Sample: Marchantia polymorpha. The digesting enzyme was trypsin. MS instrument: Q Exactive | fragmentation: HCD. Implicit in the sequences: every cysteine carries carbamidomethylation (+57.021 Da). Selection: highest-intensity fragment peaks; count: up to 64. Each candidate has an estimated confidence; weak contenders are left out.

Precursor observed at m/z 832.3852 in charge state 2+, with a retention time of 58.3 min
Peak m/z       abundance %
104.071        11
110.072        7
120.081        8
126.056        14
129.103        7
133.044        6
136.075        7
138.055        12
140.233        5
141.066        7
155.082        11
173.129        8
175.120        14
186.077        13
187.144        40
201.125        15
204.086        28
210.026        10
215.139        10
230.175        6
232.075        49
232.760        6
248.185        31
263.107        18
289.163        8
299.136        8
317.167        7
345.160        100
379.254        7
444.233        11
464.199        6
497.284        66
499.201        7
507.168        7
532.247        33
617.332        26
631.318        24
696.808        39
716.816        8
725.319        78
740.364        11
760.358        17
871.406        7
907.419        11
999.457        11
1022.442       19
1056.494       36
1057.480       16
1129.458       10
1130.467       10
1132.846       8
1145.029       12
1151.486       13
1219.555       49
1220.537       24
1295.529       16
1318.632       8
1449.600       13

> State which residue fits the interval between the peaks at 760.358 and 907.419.
The gap equals 147.061 and corresponds to phenylalanine (F), which has a residue mass of 147.068.

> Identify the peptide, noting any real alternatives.
TIGPGSEDFEVGGENR
ID confidence: 0.99

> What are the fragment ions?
[(725.319, "y14++"), (187.144, "a2+"), (696.808, "y13++"), (532.247, "y5+"), (1220.537, "y11-H2O+"), (631.318, "y6+"), (1022.442, "y9+"), (760.358, "y7+"), (1295.529, "y12+"), (175.120, "y1+"), (1151.486, "y10+"), (1449.600, "y14+"), (907.419, "y8+"), (215.139, "b2+"), (299.136, "internal GPGS"), (716.816, "y14-NH3++"), (289.163, "y2+"), (120.081, "immonium F")]